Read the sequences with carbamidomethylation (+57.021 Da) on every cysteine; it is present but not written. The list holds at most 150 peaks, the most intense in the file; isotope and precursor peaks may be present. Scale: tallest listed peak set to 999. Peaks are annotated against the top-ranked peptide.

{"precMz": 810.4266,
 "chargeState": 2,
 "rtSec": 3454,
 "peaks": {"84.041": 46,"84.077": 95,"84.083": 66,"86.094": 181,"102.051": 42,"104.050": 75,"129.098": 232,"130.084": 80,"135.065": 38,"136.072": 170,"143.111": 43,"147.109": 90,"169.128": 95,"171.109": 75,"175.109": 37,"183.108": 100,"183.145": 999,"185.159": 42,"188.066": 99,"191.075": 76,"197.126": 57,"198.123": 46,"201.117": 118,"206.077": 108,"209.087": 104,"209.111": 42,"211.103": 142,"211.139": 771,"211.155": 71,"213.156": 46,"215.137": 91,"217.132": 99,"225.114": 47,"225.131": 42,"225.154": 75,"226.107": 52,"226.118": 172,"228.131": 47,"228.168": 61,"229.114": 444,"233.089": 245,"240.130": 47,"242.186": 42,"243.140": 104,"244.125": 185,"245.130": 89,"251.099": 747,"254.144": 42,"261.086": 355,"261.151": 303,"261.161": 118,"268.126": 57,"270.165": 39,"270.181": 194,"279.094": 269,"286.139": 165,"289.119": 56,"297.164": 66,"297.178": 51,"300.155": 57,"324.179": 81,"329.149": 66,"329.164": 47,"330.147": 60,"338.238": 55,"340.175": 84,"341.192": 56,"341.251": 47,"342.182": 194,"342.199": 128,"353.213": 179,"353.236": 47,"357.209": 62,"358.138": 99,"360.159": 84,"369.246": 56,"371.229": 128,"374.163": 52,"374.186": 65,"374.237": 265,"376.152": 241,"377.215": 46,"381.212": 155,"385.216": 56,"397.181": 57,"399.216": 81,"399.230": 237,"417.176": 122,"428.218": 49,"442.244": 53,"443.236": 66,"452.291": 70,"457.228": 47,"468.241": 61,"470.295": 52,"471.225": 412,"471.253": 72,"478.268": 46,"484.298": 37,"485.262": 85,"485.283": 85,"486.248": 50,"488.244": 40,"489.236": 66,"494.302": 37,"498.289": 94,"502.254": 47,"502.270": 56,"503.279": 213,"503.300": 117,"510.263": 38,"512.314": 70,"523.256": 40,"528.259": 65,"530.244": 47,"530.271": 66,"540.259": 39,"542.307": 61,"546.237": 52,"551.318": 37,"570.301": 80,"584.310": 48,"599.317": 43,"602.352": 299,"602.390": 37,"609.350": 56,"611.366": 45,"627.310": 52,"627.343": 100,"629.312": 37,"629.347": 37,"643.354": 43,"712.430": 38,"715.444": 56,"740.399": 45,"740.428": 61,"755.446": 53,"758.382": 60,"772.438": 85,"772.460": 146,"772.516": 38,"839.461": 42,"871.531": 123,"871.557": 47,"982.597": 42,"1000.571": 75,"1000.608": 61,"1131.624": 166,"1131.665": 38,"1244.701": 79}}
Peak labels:
y1 +K	147.11
y2 +N	261.15
y3 +L	374.24
y4 +E	503.28
y5 +V	602.35
y6 +I	715.44
y7 +G	772.46
y8 +V	871.53
y9 +E	1000.57
y10 +M	1131.62
y11 +L	1244.70
b2 +DY	279.09
b3 +P	376.15
b4 +L	489.24
y1-NH3	130.08
y2-NH3	244.13
y3-NH3	357.21
y4-H2O	485.26
y4-NH3	486.25
y7-NH3	755.45
y9-H2O	982.60
b2-H2O	261.09
b3-H2O	358.14
b4-H2O	471.23
a2	251.10
internal EVG-H2O	268.13
internal VGI	270.18
internal EVG	286.14
internal PLM	342.18
internal IVE	342.20
internal MEV	360.16
internal VGIV	369.25
internal EVGI	399.23
internal MEVG	417.18
internal PLMEV	570.30
immonium K-NH3	84.08
immonium L/I	86.09
immonium M	104.05
Peptide: DYPLMEVGIVELNK - confident, 99%
Modifications: none
Elemental formula: C73H118N16O23S
Calculated monoisotopic mass: 1618.8276 Da
Explained intensity: 39%
Cleavages seen: 12 of 13
Protein match: Catalase (katA, P77872)
Neutral mass: 1618.839 Da
Order not shown by the fragments: D1-Y2

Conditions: Sample details: organism: Helicobacter pylori. The digest was prepared with trypsin.